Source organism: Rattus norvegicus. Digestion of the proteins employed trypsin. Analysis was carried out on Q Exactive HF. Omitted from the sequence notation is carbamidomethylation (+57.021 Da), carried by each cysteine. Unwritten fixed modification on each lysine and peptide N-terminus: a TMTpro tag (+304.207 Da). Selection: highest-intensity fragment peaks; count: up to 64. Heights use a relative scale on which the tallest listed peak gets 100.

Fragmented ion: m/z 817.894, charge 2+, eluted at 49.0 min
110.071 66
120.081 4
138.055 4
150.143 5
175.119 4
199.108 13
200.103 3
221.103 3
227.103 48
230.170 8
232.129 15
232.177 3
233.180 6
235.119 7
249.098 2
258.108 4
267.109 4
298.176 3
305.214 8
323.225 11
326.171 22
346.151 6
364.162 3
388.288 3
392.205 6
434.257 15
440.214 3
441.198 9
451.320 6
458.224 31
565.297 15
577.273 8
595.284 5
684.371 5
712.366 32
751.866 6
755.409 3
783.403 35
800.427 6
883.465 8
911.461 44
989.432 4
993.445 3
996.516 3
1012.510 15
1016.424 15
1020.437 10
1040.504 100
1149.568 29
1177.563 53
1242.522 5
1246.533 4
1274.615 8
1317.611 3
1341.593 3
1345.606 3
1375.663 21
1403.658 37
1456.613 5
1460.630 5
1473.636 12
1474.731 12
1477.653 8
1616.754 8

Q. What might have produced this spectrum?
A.
* EMFAQEHPEVN	99%

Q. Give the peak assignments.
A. imm. H = 110.071; imm. F = 120.081; internal-PE-CO = 199.108; internal-AQ = 200.103; internal-PE = 227.103; y2 = 232.129; internal-HP = 235.119; internal-EH-H2O = 249.098; internal-QE = 258.108; internal-EH = 267.109; whole tag = 305.214; internal-PEV = 326.171; internal-EHP-H2O = 346.151; internal-EHP = 364.162; b1 = 434.257; y4-H2O = 440.214; y4-NH3 = 441.198; y4 = 458.224; b2 = 565.297; y5-H2O = 577.273; y5 = 595.284; a3 = 684.371; b3 = 712.366; b10++ = 751.866; a4 = 755.409; b4 = 783.403; a5 = 883.465; b5 = 911.461; a6 = 1012.510; b6 = 1040.504; a7 = 1149.568; b7 = 1177.563; b8 = 1274.615; a9 = 1375.663; b9 = 1403.658

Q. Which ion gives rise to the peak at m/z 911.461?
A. The peak at m/z 911.461 belongs to b5, i.e. the first 5 residues (EMFAQ), charge 1+.

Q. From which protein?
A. Malic enzyme (Me3, A0A0G2K4C6), residues 441 to 451; number of other genes with the same peptide: 1.

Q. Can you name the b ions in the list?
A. b1, b2, b3, b4, b5, b6, b7, b8, b9 and b10.